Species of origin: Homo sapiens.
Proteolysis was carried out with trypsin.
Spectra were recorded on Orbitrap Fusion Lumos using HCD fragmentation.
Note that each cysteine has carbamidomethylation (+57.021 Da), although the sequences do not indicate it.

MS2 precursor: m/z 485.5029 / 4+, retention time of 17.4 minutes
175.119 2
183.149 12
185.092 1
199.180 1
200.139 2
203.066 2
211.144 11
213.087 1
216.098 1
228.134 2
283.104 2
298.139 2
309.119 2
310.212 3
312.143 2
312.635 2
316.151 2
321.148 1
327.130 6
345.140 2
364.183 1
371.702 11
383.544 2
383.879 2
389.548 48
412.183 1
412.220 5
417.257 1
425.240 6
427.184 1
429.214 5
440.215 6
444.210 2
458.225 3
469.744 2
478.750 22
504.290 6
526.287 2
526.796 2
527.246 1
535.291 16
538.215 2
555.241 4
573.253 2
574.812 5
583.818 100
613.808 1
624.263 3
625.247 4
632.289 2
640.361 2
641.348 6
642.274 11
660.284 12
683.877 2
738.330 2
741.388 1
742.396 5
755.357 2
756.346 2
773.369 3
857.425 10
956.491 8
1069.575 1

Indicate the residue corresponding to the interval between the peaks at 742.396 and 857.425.
gap=115.029; residue=aspartate (D); residue mass=115.027

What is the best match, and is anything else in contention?
#1 ETNLDSLPLVDTHSK[+114.0429]R (prob. 99%)

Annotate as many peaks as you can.
ion	m/z
y9^2	583.818
y9^3	389.548
y7^2	478.750
y8^2	535.291
b6	660.284
int(LP-CO)	183.149
int(LP)	211.144
b6-H2O	642.274
y5^2	371.702
y6	857.425
y7	956.491
b3-H2O	327.130
b4-H2O	440.215
y3	504.290
int(PLVD)	425.240
y4	641.348
y6^2	429.214
y9-H2O^2	574.812
y5	742.396
b5-H2O	555.241
int(PLV)	310.212
b4	458.225
b7	773.369
b5	573.253
y8-H2O^2	526.287
b3	345.140
int(TNLD)	444.210
y11^2	683.877
int(LDS-H2O)	298.139
int(NL)	228.134
y7-H2O^2	469.744
int(NL-CO)	200.139
y10^2	640.361
y1	175.119
int(LDS)	316.151
b7-NH3	756.346
int(DS)	203.066
b7-H2O	755.357
a6	632.289
b2-H2O	213.087
int(TN)	216.098
y8	1069.575
y2	417.257
y12^2	741.388

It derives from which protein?
Vimentin (VIM, P08670), residues 425 to 440.